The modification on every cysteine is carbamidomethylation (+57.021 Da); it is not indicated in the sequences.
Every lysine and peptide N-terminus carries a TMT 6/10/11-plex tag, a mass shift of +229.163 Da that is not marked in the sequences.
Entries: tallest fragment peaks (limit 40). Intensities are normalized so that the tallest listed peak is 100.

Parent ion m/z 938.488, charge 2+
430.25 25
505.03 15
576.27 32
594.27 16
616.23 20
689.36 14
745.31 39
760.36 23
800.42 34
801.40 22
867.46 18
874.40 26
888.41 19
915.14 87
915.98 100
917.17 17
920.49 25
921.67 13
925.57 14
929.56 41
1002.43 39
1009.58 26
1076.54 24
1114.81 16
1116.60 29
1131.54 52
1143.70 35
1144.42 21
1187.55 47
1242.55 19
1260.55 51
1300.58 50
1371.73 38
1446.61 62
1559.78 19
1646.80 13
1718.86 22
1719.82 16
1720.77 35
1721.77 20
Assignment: SLWEENQALATQTR, near certain
Modifications: only the fixed ones; Calculated mass: 1874.9689 Da; Organism: Homo sapiens; Observed mass: 1874.961 Da; Specificity: one end was not made by the enzyme; Residues whose order the peaks leave open: T11-R14
Peak labels: 1446.61 (y12+) | 1131.54 (y10+) | 1260.55 (y11+) | 1300.58 (b9+) | 1187.55 (b8+) | 929.56 (p-H2O++) | 1002.43 (y9+) | 745.31 (b4+) | 1371.73 (b10+) | 576.27 (y5+) | 1116.60 (b7+) | 874.40 (b5+) | 430.25 (b2+) | 760.36 (y7+) | 616.23 (b3+) | 1242.55 (y11-H2O+) | 1559.78 (y13+) | 888.41 (y8+) | 505.03 (y4+) | 689.36 (y6+)

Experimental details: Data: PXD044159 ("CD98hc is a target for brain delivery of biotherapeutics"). Species: Homo sapiens. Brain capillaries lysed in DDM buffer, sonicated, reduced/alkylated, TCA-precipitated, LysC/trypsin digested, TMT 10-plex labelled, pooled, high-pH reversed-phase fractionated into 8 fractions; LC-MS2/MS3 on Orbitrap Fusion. Digestion enzyme: trypsin. Instrument: Orbitrap Fusion, CID. Expect fragment mass errors of up to 0.5 m/z.